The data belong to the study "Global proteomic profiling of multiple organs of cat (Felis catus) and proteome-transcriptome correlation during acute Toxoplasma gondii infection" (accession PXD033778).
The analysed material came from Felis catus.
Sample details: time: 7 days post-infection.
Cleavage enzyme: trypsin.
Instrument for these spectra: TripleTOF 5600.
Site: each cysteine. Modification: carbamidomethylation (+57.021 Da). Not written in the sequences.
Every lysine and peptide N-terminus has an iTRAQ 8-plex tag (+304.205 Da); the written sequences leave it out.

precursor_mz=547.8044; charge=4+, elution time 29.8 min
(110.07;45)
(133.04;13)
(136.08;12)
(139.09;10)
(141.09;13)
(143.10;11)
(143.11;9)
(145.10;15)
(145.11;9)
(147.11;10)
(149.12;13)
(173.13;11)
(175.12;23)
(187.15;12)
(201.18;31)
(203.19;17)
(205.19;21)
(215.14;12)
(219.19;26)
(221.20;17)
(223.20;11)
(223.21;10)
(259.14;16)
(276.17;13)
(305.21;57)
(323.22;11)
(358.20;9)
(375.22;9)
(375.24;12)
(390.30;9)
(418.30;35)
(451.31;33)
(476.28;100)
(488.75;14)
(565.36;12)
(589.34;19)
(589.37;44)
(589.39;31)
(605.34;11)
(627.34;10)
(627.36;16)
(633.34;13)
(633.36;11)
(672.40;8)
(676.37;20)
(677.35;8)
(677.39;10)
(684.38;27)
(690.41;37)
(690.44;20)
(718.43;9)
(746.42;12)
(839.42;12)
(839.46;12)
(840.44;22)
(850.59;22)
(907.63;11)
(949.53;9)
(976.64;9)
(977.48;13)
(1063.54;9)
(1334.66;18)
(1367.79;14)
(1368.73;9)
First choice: IKGCADNMTLTVTR
Certainty: 99%
Elemental formula: C78[13C]14H162N26[15N]2O28S2
Intensity explained: 34%
Bond coverage: 11 of 13
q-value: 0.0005
Protein's organism: Felis catus
Measured neutral mass: 2187.188 Da
Order not fixed by the main ion series: C4-D6
Peak identities:
(110.07;45) (unknown)
(133.04;13) (immonium C(cam))
(136.08;12) (unknown)
(139.09;10) (unknown)
(141.09;13) (unknown)
(143.10;11) (unknown)
(143.11;9) (unknown)
(145.10;15) (unknown)
(145.11;9) (unknown)
(147.11;10) (unknown)
(149.12;13) (unknown)
(173.13;11) (unknown)
(175.12;23) (y1)
(187.15;12) (unknown)
(201.18;31) (unknown)
(203.19;17) (unknown)
(205.19;21) (unknown)
(215.14;12) (unknown)
(219.19;26) (unknown)
(221.20;17) (unknown)
(223.20;11) (unknown)
(223.21;10) (unknown)
(259.14;16) (y2-NH3)
(276.17;13) (y2)
(305.21;57) (unknown)
(323.22;11) (unknown)
(358.20;9) (y3-NH3)
(375.22;9) (unknown)
(375.24;12) (y3)
(390.30;9) (a1)
(418.30;35) (b1)
(451.31;33) (unknown)
(476.28;100) (y4)
(488.75;14) (unknown)
(565.36;12) (unknown)
(589.34;19) (unknown)
(589.37;44) (y5)
(589.39;31) (unknown)
(605.34;11) (unknown)
(627.34;10) (unknown)
(627.36;16) (b6++)
(633.34;13) (unknown)
(633.36;11) (unknown)
(672.40;8) (y6-H2O)
(676.37;20) (unknown)
(677.35;8) (unknown)
(677.39;10) (unknown)
(684.38;27) (b7++)
(690.41;37) (y6)
(690.44;20) (unknown)
(718.43;9) (unknown)
(746.42;12) (unknown)
(839.42;12) (unknown)
(839.46;12) (unknown)
(840.44;22) (unknown)
(850.59;22) (b2)
(907.63;11) (b3)
(949.53;9) (unknown)
(976.64;9) (unknown)
(977.48;13) (unknown)
(1063.54;9) (unknown)
(1334.66;18) (unknown)
(1367.79;14) (unknown)
(1368.73;9) (unknown)